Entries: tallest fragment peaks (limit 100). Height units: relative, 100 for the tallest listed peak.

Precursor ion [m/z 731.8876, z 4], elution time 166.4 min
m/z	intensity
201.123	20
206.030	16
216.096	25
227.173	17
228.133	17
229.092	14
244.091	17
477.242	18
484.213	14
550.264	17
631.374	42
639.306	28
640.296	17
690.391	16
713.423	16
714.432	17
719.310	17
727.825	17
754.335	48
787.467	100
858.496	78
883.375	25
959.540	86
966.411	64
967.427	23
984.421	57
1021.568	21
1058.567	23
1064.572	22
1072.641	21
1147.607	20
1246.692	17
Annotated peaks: 787.467 [y(8)]; 959.540 [y(10)]; 858.496 [y(9)]; 966.411 [b(9)-H2O]; 984.421 [b(9)]; 754.335 [b(7)]; 631.374 [y(6)]; 639.306 [b(6)]; 216.096 [int(EN-CO)]; 883.375 [b(8)]; 1021.568 [y(20)^2]; 1072.641 [y(11)]; 201.123 [int(LS)]; 244.091 [int(EN)]; 228.133 [int(NI)]; 727.825 [b(13)^2]; 719.310 [b(13)-NH3^2]; 550.264 [b(5)-H2O]; 713.423 [y(7)-NH3]; 229.092 [int(NN)]
Best match: HLSETADETLENNIVSVLTAGVNSVAIK
Confidence: 90%
Lower-ranked matches: none
Mods: none
Formula: C125H210N34O46
Calculated mass: 2923.5138 Da
Error: +2.5 ppm
Intensity explained: 77%
Cleavages seen: 10 of 27
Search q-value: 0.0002
Protein match: Ubiquitin carboxyl-terminal hydrolase RPN11 (RPN11, P43588)
Organism: Saccharomyces cerevisiae
Measured neutral mass: 2923.521 Da
Order not fixed by the main ion series: H1-A6, L10-N13, I14-V17, G21-V22, N23-K28

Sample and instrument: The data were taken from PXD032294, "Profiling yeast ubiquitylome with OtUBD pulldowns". The sample was prepared from Saccharomyces cerevisiae. Recorded for this sample: material: whole cell lysate, affinity pulldown eluate; medium: YPD; time: mid-exponential phase. Digestion: trypsin. Mass spectrometer: Q Exactive.